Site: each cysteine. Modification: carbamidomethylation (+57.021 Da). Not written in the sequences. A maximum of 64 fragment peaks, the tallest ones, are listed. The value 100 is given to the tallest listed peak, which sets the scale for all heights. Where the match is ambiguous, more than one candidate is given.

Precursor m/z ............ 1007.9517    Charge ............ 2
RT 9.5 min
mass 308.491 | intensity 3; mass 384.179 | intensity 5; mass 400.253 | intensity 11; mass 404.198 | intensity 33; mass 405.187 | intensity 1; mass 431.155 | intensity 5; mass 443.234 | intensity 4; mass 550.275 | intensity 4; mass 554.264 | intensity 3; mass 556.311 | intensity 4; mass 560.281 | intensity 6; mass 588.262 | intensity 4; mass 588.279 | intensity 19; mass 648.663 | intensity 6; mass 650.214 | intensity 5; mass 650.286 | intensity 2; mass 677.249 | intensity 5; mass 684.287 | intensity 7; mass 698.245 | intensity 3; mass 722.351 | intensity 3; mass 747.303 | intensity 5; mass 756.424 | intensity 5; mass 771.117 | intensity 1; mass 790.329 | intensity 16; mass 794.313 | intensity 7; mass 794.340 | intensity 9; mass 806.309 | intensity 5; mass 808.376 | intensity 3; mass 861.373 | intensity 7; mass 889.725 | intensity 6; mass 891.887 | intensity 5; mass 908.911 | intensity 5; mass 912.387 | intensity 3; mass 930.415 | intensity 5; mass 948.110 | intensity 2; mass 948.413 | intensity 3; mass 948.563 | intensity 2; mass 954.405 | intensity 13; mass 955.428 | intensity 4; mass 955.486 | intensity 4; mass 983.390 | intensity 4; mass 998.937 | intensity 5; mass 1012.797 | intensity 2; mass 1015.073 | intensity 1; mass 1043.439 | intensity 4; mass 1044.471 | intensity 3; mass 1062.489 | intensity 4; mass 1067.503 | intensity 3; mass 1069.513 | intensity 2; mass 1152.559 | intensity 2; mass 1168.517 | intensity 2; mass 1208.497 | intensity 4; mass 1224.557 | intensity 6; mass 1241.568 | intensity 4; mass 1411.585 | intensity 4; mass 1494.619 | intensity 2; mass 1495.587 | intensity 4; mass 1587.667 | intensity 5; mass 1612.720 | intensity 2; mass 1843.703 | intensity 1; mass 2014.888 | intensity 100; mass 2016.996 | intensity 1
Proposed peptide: VTNICSDGTLYCQVPCK (confidence 0.90)
Modifications: only the fixed ones; Formula: C83H135N23O29S3; Precursor error: -3.5 ppm; Explained intensity: 30%; Backbone bonds with an ion: 7 of 16; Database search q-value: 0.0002; From protein: Tudor domain-containing protein 7 (Tdrd7, Q8K1H1); Protein positions: 646-662; Organism: Mus musculus; Measured neutral mass: 2013.889 Da; Order not fixed by the main ion series: V1-I4, S6-D7, G8-T9, C12-V14, P15-K17
Marked peaks:
y_3	404.20
y_7	954.41
y_8	1067.50
y_13	1587.67
y_13++	794.34
b_5	588.28
b_7	790.33
b_9	948.41
b_11	1224.56
b_9-H2O	930.42
b_10-NH3	1044.47
b_13-H2O	1494.62
precursor-H2O++	998.94

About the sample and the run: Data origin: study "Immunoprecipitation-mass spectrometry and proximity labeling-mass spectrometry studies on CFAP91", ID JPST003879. The sample was prepared from Mus musculus. The study asks which proteins interact with or lie close to the radial spoke 3 protein CFAP91 in mouse testis and sperm. Testis lysates from wild-type mice and from Cfap91 knockout mice rescued with a CFAP91-BioID2-3xFLAG transgene were immunoprecipitated with anti-FLAG. Sperm from the same genotypes were biotin-labelled and streptavidin pull-downs were analysed by LC-MS/MS. Digested with trypsin.